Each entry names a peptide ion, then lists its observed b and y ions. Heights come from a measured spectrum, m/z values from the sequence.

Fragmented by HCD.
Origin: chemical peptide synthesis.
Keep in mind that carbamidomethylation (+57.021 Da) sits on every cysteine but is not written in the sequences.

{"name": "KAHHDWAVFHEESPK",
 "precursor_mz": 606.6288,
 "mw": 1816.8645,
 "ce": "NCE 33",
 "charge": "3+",
 "m_z": [589.284,726.342,147.113,873.410,423.704,244.166,741.344,846.401,363.674,331.198,437.209,945.469,460.240,473.238,972.479,388.185,809.873,337.198,615.301,679.823,775.363,744.344,845.392,1092.537,200.139],
 "ab": [1.000,0.806,0.774,0.742,0.709,0.677,0.613,0.581,0.516,0.419,0.387,0.355,0.322,0.290,0.290,0.226,0.226,0.194,0.194,0.194,0.194,0.161,0.161,0.161,0.129],
 "label": ["y(5)","y(6)","y(1)","y(7)","b(7)++","y(2)","y(12)++","b(7)","y(6)++","y(3)","y(7)++","b(8)","y(4)","b(8)++","y(8)","b(6)++","y(13)++","b(3)","y(10)++","b(11)++","b(6)","b(12)++","y(14)++","b(9)","b(2)"]}

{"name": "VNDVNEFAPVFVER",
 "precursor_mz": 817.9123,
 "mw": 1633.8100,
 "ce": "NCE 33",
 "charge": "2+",
 "m_z": [329.146,746.420,817.457,1207.611,964.525,214.119,1093.568,175.119,550.298,304.162,1306.679,1421.706,403.230,428.214,671.299,542.257,649.367],
 "ab": [1.000,0.670,0.630,0.530,0.490,0.240,0.210,0.150,0.100,0.080,0.080,0.080,0.070,0.060,0.040,0.020,0.020],
 "label": ["b(3)","y(6)","y(7)","y(10)","y(8)","b(2)","y(9)","y(1)","y(4)","y(2)","y(11)","y(12)","y(3)","b(4)","b(6)","b(5)","y(5)"]}

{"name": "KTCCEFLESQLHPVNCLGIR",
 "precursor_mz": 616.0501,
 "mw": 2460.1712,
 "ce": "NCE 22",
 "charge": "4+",
 "m_z": [761.893,697.372,826.322,818.435,679.254,345.224,545.959,939.406,589.827,413.665,470.207,653.856,928.503,340.131,534.728,891.970,465.250,1002.442,533.285,1068.449,458.309,594.982,668.631,390.181,464.755,508.265,550.211,618.339,732.382,1065.562,691.340,744.683,922.427],
 "ab": [1.000,0.640,0.450,0.390,0.280,0.130,0.110,0.110,0.100,0.090,0.080,0.080,0.080,0.060,0.060,0.060,0.050,0.050,0.040,0.040,0.030,0.030,0.030,0.020,0.020,0.020,0.020,0.020,0.020,0.020,0.010,0.010,0.010],
 "label": ["y(13)++","y(12)++","b(6)","y(14)++","b(5)","y(3)","y(14)+++","b(7)","y(10)++","b(6)++","b(7)++","y(11)++","y(8)","b(5)++","b(8)++","y(15)++","y(12)+++","b(16)++","y(9)++","b(8)","y(4)","y(15)+++","b(16)+++","b(3)","y(8)++","y(13)+++","b(4)","y(5)","y(6)","y(9)","y(17)+++","y(18)+++","b(15)++"]}